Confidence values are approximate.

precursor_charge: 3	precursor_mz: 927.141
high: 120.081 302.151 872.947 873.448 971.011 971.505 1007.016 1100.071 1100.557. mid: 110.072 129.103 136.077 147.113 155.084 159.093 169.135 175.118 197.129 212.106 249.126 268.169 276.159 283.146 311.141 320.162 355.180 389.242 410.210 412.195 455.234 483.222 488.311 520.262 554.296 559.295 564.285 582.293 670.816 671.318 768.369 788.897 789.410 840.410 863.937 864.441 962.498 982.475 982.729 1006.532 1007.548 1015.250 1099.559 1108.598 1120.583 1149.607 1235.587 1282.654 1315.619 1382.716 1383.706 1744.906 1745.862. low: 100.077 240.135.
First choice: ATFYVWAPVPAGHTSESFTELVLEK - 0.99
Mods: none
Chemical formula: C131H191N29O38
Monoisotopic mass: 2778.3905 Da
Share of listed intensity explained: 69%
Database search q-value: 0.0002
Protein match: LL-diaminopimelate aminotransferase (dapL, A0A1M6BR64)
Ion assignments: {"Imm-H": 110.072, "Imm-F": 120.081, "y1-H2O+": 129.103, "Imm-Y": 136.077, "y1+": 147.113, "b2-H2O+": 155.084, "Imm-W": 159.093, "PV-CO internal": 169.135, "PV internal": 197.129, "TF internal": 249.126, "APV internal": 268.169, "y2+": 276.159, "FY-CO internal": 283.146, "b3-H2O+": 302.151, "FY internal": 311.141, "b3+": 320.162, "WAP internal": 355.180, "y3+": 389.242, "FYV internal": 410.210, "a4+": 455.234, "b4+": 483.222, "y4+": 488.311, "YVWA internal": 520.262, "b5-H2O+": 564.285, "b5+": 582.293, "b6+": 768.369, "y14++": 788.897, "y16-H2O++": 863.937, "y16-NH3++": 864.441, "y16++": 872.947, "y16++ iso1": 873.448, "y18-NH3++": 962.498, "y18++": 971.011, "y18++ iso1": 971.505, "y19++": 1006.532, "y20++": 1099.559, "y12+": 1382.716, "y16+": 1744.906}

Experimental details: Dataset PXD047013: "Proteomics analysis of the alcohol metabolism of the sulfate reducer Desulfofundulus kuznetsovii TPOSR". This sample is of Desulfofundulus sp. TPOSR origin. The peptides come from proteins digested with trypsin. Which instrument and fragmentation? Orbitrap Exploris 480 and HCD.